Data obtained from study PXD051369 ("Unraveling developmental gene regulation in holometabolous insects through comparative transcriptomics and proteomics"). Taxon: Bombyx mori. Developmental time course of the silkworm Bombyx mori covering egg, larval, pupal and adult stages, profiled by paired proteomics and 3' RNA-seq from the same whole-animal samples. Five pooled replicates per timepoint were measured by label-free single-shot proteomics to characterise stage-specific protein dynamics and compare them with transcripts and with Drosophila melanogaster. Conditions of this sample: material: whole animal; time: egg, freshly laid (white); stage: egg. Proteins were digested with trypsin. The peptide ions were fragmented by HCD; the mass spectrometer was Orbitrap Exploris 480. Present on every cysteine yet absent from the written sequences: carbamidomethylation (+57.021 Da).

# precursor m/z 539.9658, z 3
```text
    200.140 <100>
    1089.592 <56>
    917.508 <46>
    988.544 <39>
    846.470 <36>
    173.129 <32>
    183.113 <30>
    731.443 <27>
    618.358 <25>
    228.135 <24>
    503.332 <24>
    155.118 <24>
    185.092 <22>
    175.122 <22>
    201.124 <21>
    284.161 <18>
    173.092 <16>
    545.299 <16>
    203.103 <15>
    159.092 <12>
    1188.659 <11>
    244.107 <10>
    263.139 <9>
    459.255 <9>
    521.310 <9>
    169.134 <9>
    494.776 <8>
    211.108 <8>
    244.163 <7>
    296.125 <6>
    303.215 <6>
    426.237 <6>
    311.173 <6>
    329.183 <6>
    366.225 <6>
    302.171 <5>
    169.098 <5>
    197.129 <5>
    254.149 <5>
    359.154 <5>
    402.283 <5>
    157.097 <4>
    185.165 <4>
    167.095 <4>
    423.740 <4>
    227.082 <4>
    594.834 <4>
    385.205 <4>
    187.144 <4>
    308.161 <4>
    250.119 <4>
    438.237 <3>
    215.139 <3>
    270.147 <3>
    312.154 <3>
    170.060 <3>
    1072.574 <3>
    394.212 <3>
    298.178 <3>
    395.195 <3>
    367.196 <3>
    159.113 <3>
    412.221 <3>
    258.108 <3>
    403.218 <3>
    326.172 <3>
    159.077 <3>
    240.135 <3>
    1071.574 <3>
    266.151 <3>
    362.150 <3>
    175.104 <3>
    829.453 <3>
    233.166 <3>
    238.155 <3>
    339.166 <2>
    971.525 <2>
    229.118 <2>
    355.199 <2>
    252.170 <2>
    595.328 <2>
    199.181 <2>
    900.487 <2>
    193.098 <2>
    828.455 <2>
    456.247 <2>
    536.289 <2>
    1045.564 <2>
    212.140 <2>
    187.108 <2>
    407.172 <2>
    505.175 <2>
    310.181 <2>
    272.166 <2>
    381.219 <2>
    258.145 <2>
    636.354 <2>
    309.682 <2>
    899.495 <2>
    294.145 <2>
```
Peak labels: y1 +R 175.122 | y2 +K 303.215 | y3 +V 402.283 | y4 +T 503.332 | y4++ 252.170 | y5 +D 618.358 | y5++ 309.682 | y6 +L 731.443 | y6++ 366.225 | y7 +D 846.470 | y7++ 423.740 | y8 +A 917.508 | y8++ 459.255 | y9 +A 988.544 | y9++ 494.776 | y10 +T 1089.592 | y10++ 545.299 | y11 +V 1188.659 | y11++ 594.834 | b2 +NL 228.135 | b3 +T 329.183 | y7-H2O 828.455 | y8-H2O 899.495 | y8-NH3 900.487 | y9-NH3 971.525 | y10-H2O 1071.574 | y10-NH3 1072.574 | y10-H2O++ 536.289 | y12-H2O++ 636.354 | b2-NH3 211.108 | b3-H2O 311.173 | b3-NH3 312.154 | b4-H2O 412.221 | a2 200.140 | int(TA) 173.092 | int(TV-CO) 173.129 | int(TV-H2O) 183.113 | int(TT-H2O) 185.092 | int(LT-CO) 187.144 | int(LT-H2O) 197.129 | int(TV) 201.124 | int(TT) 203.103 | int(LT) 215.139 | int(DL) 229.118 | int(AAD) 258.108 | int(TTV-H2O) 284.161 | int(TTV) 302.171 | int(TAAD) 359.154 | int(TTVT) 403.218
Plausible peptides:
1. NLTTVTAADLDTVKR: 0.99
Precursor error: +1.4 ppm
Measured neutral mass: 1616.876 Da
Residues the ladder does not order: N1-L2